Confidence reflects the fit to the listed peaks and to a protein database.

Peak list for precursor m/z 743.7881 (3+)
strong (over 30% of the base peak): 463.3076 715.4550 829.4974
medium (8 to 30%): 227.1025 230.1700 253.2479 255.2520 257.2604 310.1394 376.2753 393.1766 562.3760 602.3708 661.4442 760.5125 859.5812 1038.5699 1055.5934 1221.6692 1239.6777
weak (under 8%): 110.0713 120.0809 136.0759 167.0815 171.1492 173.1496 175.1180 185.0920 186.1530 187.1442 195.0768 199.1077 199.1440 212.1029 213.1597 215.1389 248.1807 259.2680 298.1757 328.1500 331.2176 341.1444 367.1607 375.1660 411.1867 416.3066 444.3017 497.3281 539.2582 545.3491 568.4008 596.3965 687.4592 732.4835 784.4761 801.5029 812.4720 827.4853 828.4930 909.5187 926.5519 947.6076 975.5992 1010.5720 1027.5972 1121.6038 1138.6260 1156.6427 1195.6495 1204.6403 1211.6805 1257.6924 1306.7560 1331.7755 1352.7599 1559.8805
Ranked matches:
1. (tmt)-TITGLNPETTLVVVVSK(tmt): almost certain, 99%
Formula: C95[13C]8H179N21[15N]2O30; Cleavages seen: 16 of 16; From protein: Glucose-6-phosphate isomerase (KIW84_011990, A0A9D5BGD5); Organism: Pisum sativum; Order taken from the database: none
Fragment annotation: 171.15 -> internal VV-CO, 187.14 -> internal IT-CO, 199.11 -> internal PE-CO, 199.14 -> internal VV, 212.10 -> internal NP, 213.16 -> internal LV, 215.14 -> internal IT, 227.10 -> internal PE, 230.17 -> whole tag, 310.14 -> internal PET-H2O, 328.15 -> internal PET, 331.22 -> b1, 341.14 -> internal NPE, 376.28 -> y1, 416.31 -> a2, 444.30 -> b2, 463.31 -> y2, 545.35 -> b3, 562.38 -> y3, 602.37 -> b4, 661.44 -> y4, 687.46 -> a5, 715.46 -> b5, 760.51 -> y5, 801.50 -> a6, 812.47 -> b6-NH3, 829.50 -> b6, 859.58 -> y6, 909.52 -> b7-NH3, 926.55 -> b7, 1027.60 -> a8, 1038.57 -> b8-NH3, 1055.59 -> b8, 1138.63 -> b9-H2O, 1156.64 -> b9, 1239.68 -> b10-H2O, 1257.69 -> b10, 1352.76 -> b11-H2O

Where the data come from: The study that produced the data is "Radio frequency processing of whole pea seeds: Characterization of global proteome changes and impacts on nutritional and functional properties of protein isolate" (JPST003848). Sample source (organism): Lathyrus oleraceus subsp. oleraceus. Conditions of this sample: material: seed protein isolate. Digest: trypsin. The mass spectrometer was Q Exactive.